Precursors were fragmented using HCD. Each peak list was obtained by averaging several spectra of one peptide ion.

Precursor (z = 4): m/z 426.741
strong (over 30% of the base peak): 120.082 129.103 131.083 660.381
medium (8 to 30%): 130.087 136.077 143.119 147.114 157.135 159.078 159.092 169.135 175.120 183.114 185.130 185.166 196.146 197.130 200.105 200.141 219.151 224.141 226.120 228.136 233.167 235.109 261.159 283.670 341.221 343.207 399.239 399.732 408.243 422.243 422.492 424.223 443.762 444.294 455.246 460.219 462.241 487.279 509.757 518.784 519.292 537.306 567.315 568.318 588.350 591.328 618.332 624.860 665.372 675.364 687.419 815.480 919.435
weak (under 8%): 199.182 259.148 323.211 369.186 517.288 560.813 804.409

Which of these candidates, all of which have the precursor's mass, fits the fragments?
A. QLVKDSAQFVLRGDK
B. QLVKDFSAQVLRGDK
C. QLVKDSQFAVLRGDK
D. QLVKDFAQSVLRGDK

Answer B: QLVKDFSAQVLRGDK. Matched fragment ions of the b and y series: 9 for A, 11 for B, 9 for C and 9 for D.

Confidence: firm
Marked peaks:
- y1, 147.114
- y4+++, 159.092
- y5, 588.350
- y6, 687.419
- y7, 815.480
- y7++, 408.243
- y8++, 443.762
- y9++, 487.279
- y10++, 560.813
- y11++, 618.332
- b3, 341.221
- y1-H2O, 129.103
- y1-NH3, 130.087
- y7-H2O++, 399.239
- y7-NH3++, 399.732
- b2-H2O, 224.141
- b3-H2O, 323.211
- b5-NH3, 567.315
- b5-H2O++, 283.670
- p-H2O++++, 422.243
- p-NH3++++, 422.492
- imm(F), 120.082